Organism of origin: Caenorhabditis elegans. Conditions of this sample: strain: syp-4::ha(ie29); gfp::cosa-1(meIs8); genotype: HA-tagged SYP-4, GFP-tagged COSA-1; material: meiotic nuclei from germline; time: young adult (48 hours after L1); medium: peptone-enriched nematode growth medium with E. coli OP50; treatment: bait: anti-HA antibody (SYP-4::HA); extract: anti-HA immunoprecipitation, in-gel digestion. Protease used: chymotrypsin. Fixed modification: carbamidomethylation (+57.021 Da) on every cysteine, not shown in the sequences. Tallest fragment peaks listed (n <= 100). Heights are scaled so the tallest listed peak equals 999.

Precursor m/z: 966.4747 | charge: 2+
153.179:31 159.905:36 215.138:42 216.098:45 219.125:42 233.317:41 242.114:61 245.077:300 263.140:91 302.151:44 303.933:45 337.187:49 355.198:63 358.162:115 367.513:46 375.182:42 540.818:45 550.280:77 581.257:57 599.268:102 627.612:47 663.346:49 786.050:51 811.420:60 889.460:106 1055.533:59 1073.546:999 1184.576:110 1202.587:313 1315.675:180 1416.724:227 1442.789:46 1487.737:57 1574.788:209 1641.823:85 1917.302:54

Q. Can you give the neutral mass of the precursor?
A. First m/z − 1.00728, then × 2: 1930.935 Da.

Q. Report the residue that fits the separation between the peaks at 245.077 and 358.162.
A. With a residue mass of 113.084, leucine or isoleucine (L/I) matches the gap of 113.085.

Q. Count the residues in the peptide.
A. A total of 17 residues.

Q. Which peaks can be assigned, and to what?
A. 263.140 (y2), 550.280 (y4), 889.460 (y7), 1073.546 (y9), 1202.587 (y10), 1315.675 (y11), 1416.724 (y12), 1574.788 (y14), 245.077 (b2), 358.162 (b3), 1055.533 (y9-H2O), 1184.576 (y10-H2O), 599.268 (b6-H2O), 215.138 (int(TI))

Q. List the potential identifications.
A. DEISATIEPSPIERMPF
Probability correct: 99%

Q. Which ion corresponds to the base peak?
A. The peak at m/z 1073.546 comes from y9, that is, the last 9 residues (PSPIERMPF), charge 1+.

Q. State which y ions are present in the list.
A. y2, y4, y7, y9, y10, y11, y12 and y14.

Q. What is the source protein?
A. Late endosomal/lysosomal adaptor and MAPK and MTOR activator 1 (CELE_Y45G5AL.1, Q8WTM0), residues 187 to 203.

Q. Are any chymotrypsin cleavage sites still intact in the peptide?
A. None.